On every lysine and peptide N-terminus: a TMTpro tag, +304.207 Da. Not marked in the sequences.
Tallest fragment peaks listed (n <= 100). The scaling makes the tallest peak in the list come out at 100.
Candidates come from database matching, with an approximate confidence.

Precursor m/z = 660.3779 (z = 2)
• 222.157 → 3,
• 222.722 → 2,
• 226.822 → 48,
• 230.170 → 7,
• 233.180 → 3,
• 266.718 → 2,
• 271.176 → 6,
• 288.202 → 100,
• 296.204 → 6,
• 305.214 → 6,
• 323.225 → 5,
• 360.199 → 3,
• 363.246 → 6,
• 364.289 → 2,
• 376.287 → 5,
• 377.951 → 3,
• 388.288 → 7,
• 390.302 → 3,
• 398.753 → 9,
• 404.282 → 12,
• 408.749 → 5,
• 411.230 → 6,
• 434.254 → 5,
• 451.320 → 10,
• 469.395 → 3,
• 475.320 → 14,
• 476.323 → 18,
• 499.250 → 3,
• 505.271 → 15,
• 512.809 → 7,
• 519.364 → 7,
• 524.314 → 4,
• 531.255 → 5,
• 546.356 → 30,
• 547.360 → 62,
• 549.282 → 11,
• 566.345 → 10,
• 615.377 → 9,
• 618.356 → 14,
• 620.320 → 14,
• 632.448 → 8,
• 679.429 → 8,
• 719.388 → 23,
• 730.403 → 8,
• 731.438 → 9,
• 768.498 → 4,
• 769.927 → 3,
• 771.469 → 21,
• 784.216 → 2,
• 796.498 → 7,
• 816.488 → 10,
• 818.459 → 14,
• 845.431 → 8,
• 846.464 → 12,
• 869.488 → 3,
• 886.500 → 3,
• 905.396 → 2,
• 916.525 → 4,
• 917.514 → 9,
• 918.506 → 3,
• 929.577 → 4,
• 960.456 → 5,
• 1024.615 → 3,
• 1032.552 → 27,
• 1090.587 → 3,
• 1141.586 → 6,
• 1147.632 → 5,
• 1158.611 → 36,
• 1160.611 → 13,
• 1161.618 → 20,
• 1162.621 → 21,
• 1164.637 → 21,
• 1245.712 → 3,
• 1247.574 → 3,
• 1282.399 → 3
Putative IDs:
1) EDAVVVDLR, high, 99%
PTMs: only the fixed ones
Formula: C51[13C]7H99N13[15N]2O19
Calculated monoisotopic mass: 1318.7417 Da
Bond coverage: 7 of 8
Order not shown by the fragments: L8-R9
Ions assigned:
y2: 288.202
b7: 1032.552
b4: 719.388
y7: 771.469
b3: 620.320
b5: 818.459
b2: 549.282
b6: 917.514
y2-NH3: 271.176
whole tag: 305.214
b1: 434.254
y8: 886.500

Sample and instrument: Digestion was done with trypsin. The instrument was Orbitrap Fusion Lumos.